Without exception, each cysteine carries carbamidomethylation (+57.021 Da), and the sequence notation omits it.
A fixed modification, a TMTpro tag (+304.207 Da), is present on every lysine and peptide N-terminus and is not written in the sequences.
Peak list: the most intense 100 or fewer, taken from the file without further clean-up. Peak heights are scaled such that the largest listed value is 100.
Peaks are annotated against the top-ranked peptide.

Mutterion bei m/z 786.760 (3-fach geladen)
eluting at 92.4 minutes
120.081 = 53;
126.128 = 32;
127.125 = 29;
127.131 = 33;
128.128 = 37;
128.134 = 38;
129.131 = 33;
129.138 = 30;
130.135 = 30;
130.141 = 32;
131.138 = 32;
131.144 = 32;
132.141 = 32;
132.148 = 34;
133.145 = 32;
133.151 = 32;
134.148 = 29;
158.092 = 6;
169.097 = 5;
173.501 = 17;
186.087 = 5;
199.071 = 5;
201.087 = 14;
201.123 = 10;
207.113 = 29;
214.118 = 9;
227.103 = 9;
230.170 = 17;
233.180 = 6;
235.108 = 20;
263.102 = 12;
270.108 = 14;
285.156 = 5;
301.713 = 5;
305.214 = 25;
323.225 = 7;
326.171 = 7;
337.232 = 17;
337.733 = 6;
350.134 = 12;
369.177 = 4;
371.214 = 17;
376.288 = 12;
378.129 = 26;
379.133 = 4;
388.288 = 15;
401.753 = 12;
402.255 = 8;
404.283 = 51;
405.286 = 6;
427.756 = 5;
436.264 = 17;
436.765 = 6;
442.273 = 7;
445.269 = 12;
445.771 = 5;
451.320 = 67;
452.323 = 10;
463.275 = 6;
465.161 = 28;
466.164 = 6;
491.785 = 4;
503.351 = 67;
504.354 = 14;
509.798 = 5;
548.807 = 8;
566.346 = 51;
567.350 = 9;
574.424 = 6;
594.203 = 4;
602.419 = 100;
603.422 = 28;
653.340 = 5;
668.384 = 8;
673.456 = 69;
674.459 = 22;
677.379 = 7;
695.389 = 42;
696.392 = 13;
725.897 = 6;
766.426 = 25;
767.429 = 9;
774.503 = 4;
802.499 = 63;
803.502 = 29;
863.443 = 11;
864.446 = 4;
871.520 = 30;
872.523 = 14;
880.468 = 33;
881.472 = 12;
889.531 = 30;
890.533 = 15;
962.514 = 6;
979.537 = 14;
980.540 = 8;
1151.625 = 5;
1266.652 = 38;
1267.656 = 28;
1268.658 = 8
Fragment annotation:
mz,ion
451.320,y1
566.346,y2
695.389,y3
766.426,y4
880.468,y5
979.537,y6
404.283,b1
503.351,b2
602.419,b3
673.456,b4
802.499,b5
889.531,b6
1151.625,b8
1266.652,b9
677.379,y3-H2O
863.443,y5-NH3
962.514,y6-NH3
871.520,b6-H2O
376.288,a1
574.424,a3
774.503,a5
158.092,int. NA-CO
186.087,int. NA
201.087,int. AE
207.113,int. SF-CO
214.118,int. VN
235.108,int. SF
263.102,int. FD
285.156,int. VNA
350.134,int. SFD
378.129,int. FDD
465.161,int. SFDD
120.081,F immonium
305.214,cleaved tag
126.128,reporter
127.125,reporter
127.131,reporter
128.128,reporter
128.134,reporter
129.131,reporter
129.138,reporter
130.135,reporter
130.141,reporter
131.138,reporter
131.144,reporter
132.141,reporter
132.148,reporter
133.145,reporter
133.151,reporter
134.148,reporter
379.133,int. FDD isotope
405.286,b1 isotope
452.323,y1 isotope
466.164,int. SFDD isotope
504.354,b2 isotope
567.350,y2 isotope
603.422,b3 isotope
674.459,b4 isotope
696.392,y3 isotope
767.429,y4 isotope
803.502,b5 isotope
864.446,y5-NH3 isotope
872.523,b6-H2O isotope
881.472,y5 isotope
890.533,b6 isotope
980.540,y6 isotope
1267.656,b9 isotope
1268.658,b9 2nd isotope
Putative peptide: VVVAESFDDIVNAEDK
Probability: 99%
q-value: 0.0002
Protein match: Protein disulfide-isomerase A3 (Pdia3, P11598)
Residues the ladder does not order: F7-D8

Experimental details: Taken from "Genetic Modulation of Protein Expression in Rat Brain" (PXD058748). The sample is from Rattus norvegicus. Sample details: material: whole brain. Cleavage enzyme: trypsin. The instrument was Orbitrap Fusion, and the fragmentation method was HCD.